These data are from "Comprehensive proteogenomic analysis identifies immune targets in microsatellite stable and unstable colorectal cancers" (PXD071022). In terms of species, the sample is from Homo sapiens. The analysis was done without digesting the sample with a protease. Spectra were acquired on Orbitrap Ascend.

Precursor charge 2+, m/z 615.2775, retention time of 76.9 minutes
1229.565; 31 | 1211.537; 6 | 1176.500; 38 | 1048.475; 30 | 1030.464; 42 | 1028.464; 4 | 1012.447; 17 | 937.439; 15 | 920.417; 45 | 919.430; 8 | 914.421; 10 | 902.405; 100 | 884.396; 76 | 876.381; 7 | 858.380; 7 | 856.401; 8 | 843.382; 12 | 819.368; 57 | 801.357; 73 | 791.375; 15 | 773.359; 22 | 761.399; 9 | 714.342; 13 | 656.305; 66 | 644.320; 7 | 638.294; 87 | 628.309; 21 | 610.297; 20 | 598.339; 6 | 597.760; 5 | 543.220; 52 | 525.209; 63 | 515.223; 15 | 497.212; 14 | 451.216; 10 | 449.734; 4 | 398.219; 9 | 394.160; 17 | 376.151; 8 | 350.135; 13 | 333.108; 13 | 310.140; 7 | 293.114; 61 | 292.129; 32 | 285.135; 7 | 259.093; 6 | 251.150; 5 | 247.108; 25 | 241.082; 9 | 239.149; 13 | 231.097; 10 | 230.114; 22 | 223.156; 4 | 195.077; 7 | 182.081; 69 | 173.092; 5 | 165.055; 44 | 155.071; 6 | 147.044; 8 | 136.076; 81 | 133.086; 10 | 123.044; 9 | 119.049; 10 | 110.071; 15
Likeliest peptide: EEFHIYTQY
Estimated confidence: 99%
Modified residues: none; Formula: C58H76N12O18; Monoisotopic mass: 1228.5401 Da; Matched intensity: 66%; Cleavages seen: 6 of 8; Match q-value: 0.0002; Protein match: Pleckstrin homology domain-containing family G member 1 (PLEKHG1, Q9ULL1); Protein positions: 196-204
Peak assignments:
- H immonium, 110.07
- Y immonium, 136.08
- y1, 182.08
- int HI-CO, 223.16
- int TQ, 230.11
- a2, 231.10
- b2-H2O, 241.08
- int HI, 251.15
- b2, 259.09
- int FH, 285.14
- y2-H2O, 292.13
- y2-NH3, 293.11
- y2, 310.14
- y3-NH3, 394.16
- int FHI, 398.22
- a4, 515.22
- b4-H2O, 525.21
- b4, 543.22
- a5, 628.31
- b5-H2O, 638.29
- b5, 656.31
- a6, 791.38
- b6-H2O, 801.36
- b6, 819.37
- b7-H2O, 902.41
- b7, 920.42
- b8-H2O, 1030.46
- b8, 1048.48